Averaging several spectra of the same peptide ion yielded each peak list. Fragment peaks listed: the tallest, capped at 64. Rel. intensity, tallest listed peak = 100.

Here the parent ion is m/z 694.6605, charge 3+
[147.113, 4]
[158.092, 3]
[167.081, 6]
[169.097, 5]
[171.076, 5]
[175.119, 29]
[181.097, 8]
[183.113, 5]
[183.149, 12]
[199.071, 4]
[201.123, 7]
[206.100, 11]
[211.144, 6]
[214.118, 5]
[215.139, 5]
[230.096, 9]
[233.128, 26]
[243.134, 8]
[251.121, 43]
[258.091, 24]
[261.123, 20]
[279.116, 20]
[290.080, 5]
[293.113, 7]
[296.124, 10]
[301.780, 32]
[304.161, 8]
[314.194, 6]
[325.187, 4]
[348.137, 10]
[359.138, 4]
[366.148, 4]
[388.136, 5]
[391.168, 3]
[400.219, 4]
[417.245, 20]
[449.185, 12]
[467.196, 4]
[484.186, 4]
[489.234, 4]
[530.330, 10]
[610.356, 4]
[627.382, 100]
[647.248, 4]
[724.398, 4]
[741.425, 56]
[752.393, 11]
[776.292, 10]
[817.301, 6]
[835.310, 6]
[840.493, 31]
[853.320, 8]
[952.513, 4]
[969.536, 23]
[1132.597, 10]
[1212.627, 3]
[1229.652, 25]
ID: MFSTPC[Carbamidomethyl]EPYEVNPILER (99%)
Monoisotopic mass: 2080.9598 Da
Peak assignments: 627.382 y5, 741.425 y6, 251.121 a2, 840.493 y7, 175.119 y1, 233.128 int PY-CO, 1229.652 y10, 258.091 int PC[Carbamidomethyl], 969.536 y8, 417.245 y3, 261.123 int PY, 279.116 b2, 183.149 int PI-CO, 449.185 b4-H2O, 530.330 y4, 348.137 b3-H2O, 776.292 int PC[Carbamidomethyl]EPYE, 1132.597 y9, 230.096 int PC[Carbamidomethyl]-CO, 304.161 y2, 243.134 int LE, 853.320 b7, 293.113 int YE, 314.194 y5^2, 211.144 int PI, 835.310 b7-H2O, 290.080 int C[Carbamidomethyl]E, 215.139 int LE-CO, 214.118 int VN, 610.356 y5-NH3, 484.186 int PC[Carbamidomethyl]EP, 359.138 int TPC[Carbamidomethyl], 366.148 b3, 724.398 y6-NH3, 647.248 int PC[Carbamidomethyl]EPY, 952.513 y8-NH3, 489.234 int PYEV, 467.196 b4, 400.219 y3-NH3, 325.187 int NPI, 1212.627 y10-NH3, 158.092 y1-NH3

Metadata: This one is from Escherichia coli. Fragmentation: HCD.